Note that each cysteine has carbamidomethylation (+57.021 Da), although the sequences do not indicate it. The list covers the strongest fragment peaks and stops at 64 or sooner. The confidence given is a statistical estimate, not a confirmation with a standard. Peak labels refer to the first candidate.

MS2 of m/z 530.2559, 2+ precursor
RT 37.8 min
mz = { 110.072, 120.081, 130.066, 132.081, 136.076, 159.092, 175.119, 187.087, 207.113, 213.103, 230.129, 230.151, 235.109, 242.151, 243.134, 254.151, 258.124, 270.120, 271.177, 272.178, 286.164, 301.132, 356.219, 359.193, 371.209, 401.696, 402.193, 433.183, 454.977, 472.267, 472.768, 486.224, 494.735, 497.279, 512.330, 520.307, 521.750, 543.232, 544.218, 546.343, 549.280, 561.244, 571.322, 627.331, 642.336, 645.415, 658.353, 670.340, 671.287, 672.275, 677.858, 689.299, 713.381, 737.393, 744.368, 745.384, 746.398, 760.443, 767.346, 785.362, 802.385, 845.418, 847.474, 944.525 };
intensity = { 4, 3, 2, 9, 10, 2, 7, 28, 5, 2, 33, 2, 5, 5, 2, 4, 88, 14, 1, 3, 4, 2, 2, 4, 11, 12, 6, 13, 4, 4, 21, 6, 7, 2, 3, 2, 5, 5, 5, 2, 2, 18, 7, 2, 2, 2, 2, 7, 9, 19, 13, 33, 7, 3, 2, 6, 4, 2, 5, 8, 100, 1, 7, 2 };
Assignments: 110.072 = immonium H | 136.076 = immonium Y | 159.092 = immonium W | 230.129 = a2 | 242.151 = LQ internal | 258.124 = b2 | 270.120 = y2 | 301.132 = YH internal | 371.209 = b3 | 401.696 = y6^2 | 433.183 = y3 | 486.224 = y7-NH3^2 | 494.735 = y7^2 | 543.232 = y4-H2O | 544.218 = y4-NH3 | 561.244 = y4 | 627.331 = b5 | 672.275 = y5-NH3 | 689.299 = y5 | 785.362 = y6-NH3 | 802.385 = y6
Proposed peptide: AWLQQYHN, probability 0.99
Theoretical neutral mass: 1058.4934 Da | Mass error: +3.6 ppm | Explained intensity: 65% | Cleavages seen: 6 of 7 | Protein: Zinc phosphodiesterase ELAC protein 2 (ELAC2, Q9BQ52) | Residues: 586-593 | Organism: Homo sapiens | Measured neutral mass: 1058.497 Da | Order not fixed by the main ion series: H7-N8

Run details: Sample: Homo sapiens. Fragmentation was carried out by HCD.